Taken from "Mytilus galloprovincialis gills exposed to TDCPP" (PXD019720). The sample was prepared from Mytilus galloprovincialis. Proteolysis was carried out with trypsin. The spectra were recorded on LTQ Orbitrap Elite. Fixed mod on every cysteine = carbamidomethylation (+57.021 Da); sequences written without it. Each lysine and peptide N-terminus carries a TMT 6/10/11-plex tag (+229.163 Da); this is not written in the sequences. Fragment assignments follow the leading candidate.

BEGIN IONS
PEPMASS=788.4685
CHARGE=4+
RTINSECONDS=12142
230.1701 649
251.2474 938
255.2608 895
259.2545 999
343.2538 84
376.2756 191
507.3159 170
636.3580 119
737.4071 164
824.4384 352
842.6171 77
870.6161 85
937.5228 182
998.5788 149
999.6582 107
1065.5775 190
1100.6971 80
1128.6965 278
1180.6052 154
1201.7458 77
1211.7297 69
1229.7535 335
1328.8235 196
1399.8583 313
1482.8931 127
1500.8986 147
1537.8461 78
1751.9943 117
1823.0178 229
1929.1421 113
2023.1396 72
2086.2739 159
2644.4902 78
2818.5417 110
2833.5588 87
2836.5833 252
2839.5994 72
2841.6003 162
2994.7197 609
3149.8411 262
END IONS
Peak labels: 376.2756 [y1], 507.3159 [y2], 636.3580 [y3], 737.4071 [y4], 824.4384 [y5], 937.5228 [y6], 1065.5775 [y7], 1180.6052 [y8], 1537.8461 [y9], 1751.9943 [y11], 1823.0178 [y12], 2023.1396 [y14], 343.2538 [b1], 870.6161 [b4], 999.6582 [b5], 1128.6965 [b6], 1229.7535 [b7], 1328.8235 [b8], 1399.8583 [b9], 1500.8986 [b10], 2086.2739 [b13], 1211.7297 [b7-H2O], 1482.8931 [b10-H2O], 842.6171 [a4], 1201.7458 [a7], 230.1701 [intact tag]
Call: IKGLEETVATLKDQLSTEMK
Confidence: 99%
Calculated monoisotopic mass: 3149.8393 Da; Intensity explained: 50%; Bond coverage: 17 of 19; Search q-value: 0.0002; Neutral mass: 3149.845 Da; Order taken from the database: K2-L4